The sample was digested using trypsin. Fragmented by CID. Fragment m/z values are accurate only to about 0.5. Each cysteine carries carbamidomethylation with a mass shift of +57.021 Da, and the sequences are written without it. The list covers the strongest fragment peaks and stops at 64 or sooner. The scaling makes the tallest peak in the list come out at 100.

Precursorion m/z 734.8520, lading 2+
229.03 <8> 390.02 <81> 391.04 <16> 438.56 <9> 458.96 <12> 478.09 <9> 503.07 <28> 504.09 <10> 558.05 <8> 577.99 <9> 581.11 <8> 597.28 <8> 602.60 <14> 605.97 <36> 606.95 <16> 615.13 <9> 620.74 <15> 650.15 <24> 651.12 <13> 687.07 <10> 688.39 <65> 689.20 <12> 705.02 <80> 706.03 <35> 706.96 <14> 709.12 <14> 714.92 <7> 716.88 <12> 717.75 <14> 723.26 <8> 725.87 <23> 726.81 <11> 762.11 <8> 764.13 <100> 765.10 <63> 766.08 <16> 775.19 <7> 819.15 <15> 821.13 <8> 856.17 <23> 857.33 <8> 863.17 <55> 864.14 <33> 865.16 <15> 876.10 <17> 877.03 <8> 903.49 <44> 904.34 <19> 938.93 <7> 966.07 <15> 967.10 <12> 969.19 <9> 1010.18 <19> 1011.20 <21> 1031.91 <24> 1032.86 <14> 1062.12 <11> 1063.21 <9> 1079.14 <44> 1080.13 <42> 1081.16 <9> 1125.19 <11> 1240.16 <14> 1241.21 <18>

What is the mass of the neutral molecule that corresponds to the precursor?
The m/z less the proton mass (1.00728), all multiplied by 2, is 1467.689 Da.

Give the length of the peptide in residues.
The peptide has 12 residues.

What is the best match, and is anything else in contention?
DLDDFVNFINEK
Assignment confidence: high
Alternative assignments: none

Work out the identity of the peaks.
{"y3": 390.02, "y3 iso1": 391.04, "b4": 458.96, "y4": 503.07, "y4 iso1": 504.09, "a5": 577.99, "b5": 605.97, "b5 iso1": 606.95, "y10 2+": 620.74, "y5": 650.15, "y5 iso1": 651.12, "b6-H2O": 687.07, "b6": 705.02, "b6 iso1": 706.03, "precursor-H2O 2+": 725.87, "y6": 764.13, "y6 iso1": 765.10, "b7": 819.15, "y7": 863.17, "y7 iso1": 864.14, "b8": 966.07, "y8": 1010.18, "b9": 1079.14, "y9": 1125.19}

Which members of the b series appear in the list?
b4, b5, b6, b7, b8 and b9.

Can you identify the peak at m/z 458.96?
What appears at m/z 458.96 is b4, namely the first 4 residues (DLDD), charge 1+.

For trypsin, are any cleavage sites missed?
Count: 0.

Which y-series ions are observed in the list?
y3, y4, y5, y6, y7, y8, y9 and y10.